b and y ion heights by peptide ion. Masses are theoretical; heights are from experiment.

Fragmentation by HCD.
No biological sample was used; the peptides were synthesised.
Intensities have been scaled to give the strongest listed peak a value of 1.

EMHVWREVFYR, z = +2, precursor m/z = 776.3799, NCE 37
(175.1190, 1.00) "y1+"
(398.1493, 0.58) "b3+"
(528.2747, 0.16) "y7++"
(711.8586, 0.18) "y10++"
(713.3617, 0.34) "y5+"
(968.4407, 0.13) "b7+"

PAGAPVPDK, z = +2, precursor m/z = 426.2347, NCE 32
(147.1128, 0.17) "y1+"
(169.0972, 0.19) "b2+"
(226.1186, 0.26) "b3+"
(262.1397, 0.12) "y2+"
(297.1557, 0.33) "b4+"
(359.1925, 1.00) "y3+"
(394.2085, 0.08) "b5+"
(493.2769, 0.09) "b6+"
(555.3137, 0.21) "y5+"
(626.3508, 0.03) "y6+"
(683.3723, 0.29) "y7+"
(754.4094, 0.30) "y8+"

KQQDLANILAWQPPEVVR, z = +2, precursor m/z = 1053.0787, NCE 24
(175.1190, 0.10) "y1+"
(500.2463, 0.12) "b4+"
(684.3675, 0.17) "b6+"
(696.4039, 1.00) "y6+"
(824.4625, 0.29) "y7+"
(911.4945, 0.21) "b8+"
(1010.5418, 0.30) "y8+"
(1024.5786, 0.20) "b9+"
(1081.5789, 0.32) "y9+"
(1095.6157, 0.09) "b10+"
(1194.6630, 0.18) "y10+"
(1281.6949, 0.20) "b11+"
(1409.7535, 0.43) "b12+"
(1492.8270, 0.08) "y13+"
(1848.9967, 0.08) "y16+"

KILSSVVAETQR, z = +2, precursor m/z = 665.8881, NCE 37
(175.1190, 0.16) "y1+"
(242.1863, 0.08) "b2+"
(303.1775, 0.03) "y2+"
(355.2704, 0.06) "b3+"
(404.2252, 0.16) "y3+"
(442.3024, 0.01) "b4+"
(529.3344, 0.01) "b5+"
(533.2678, 0.06) "y4+"
(604.3049, 0.18) "y5+"
(628.4028, 0.01) "b6+"
(703.3734, 0.32) "y6+"
(802.4418, 0.17) "y7+"
(889.4738, 0.30) "y8+"
(976.5058, 0.74) "y9+"
(1089.5898, 1.00) "y10+"
(1202.6740, 0.24) "y11+"

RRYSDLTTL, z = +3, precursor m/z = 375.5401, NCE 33
(132.1019, 0.26) "y1+"
(233.1496, 0.04) "y2+"
(238.6400, 0.01) "b3++"
(282.1561, 0.02) "b4++"
(339.6695, 1.00) "b5++"
(396.2116, 0.08) "b6++"
(446.7354, 0.05) "b7++"
(497.2592, 0.02) "b8++"
(563.3049, 0.02) "b4+"
(678.3318, 0.02) "b5+"

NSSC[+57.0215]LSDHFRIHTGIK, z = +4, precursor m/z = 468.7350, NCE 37
(147.1128, 0.72) "y1+"
(202.0822, 0.28) "b2+"
(260.1969, 0.14) "y2+"
(317.2183, 0.23) "y3+"
(370.2173, 0.33) "y9+++"
(418.2660, 0.44) "y4+"
(437.5703, 0.36) "y11+++"
(486.2929, 0.30) "y8++"
(554.8223, 0.75) "y9++"
(555.3250, 0.41) "y5+"
(612.3358, 0.16) "y10++"
(655.8518, 1.00) "y11++"
(668.4090, 0.06) "y6+"
(712.3939, 0.63) "y12++"
(792.4092, 0.19) "y13++"
(824.5101, 0.05) "y7+"
(971.5785, 0.19) "y8+"

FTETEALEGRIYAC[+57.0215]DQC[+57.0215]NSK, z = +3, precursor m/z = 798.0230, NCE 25
(147.1128, 0.04) "y1+"
(249.1234, 0.34) "b2+"
(378.1660, 0.09) "b3+"
(567.7749, 0.10) "b10++"
(608.2562, 0.07) "b5+"
(705.8486, 0.07) "b12++"
(736.3245, 0.48) "y12++"
(800.8458, 0.43) "y13++"
(857.3878, 0.49) "y14++"
(892.9064, 0.70) "y15++"
(911.3346, 0.07) "y7+"
(921.4200, 0.06) "b8+"
(957.4277, 0.40) "y16++"
(982.3717, 0.15) "y8+"
(1007.9515, 0.61) "y17++"
(1072.4728, 1.00) "y18++"
(1122.9966, 0.21) "y19++"
(1145.4351, 0.08) "y9+"